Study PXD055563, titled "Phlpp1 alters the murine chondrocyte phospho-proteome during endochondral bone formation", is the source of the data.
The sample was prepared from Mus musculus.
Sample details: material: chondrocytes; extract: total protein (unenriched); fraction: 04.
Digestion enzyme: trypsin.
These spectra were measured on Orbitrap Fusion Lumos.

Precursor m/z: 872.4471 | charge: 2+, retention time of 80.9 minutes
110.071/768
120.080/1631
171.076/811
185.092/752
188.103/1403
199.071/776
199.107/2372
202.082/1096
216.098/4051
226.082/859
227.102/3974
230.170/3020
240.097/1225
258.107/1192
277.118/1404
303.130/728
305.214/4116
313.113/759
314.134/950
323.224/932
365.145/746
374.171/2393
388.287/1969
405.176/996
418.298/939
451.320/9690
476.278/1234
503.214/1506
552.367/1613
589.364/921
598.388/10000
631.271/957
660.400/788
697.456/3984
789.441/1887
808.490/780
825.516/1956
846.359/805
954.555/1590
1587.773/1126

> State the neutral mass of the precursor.
Mass (neutral) 1742.880 Da, computed as (m/z − 1.00728) × 2.

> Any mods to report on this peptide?
Yes, the peptide is modified: a TMTpro tag on K12.

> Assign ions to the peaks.
451.320	y1
598.388	y2
697.456	y3
825.516	y4
954.555	y5
216.098	b2
808.490	y4-17
199.071	b2-17
313.113	b3-17
188.103	a2
185.092	internal-SP
199.107	internal-PE-28
202.082	internal-NS
227.102	internal-PE
240.097	internal-EQ-18
258.107	internal-EQ
277.118	internal-EF
303.130	internal-TNS
314.134	internal-SPE
374.171	internal-PEF
405.176	internal-FEQ
503.214	internal-PEFE
631.271	internal-PEFEQ
120.080	imm F
305.214	tag ion

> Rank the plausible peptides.
NTNSPEFEQVFK[TMTpro]
Posterior probability: 99%

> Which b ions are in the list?
b2.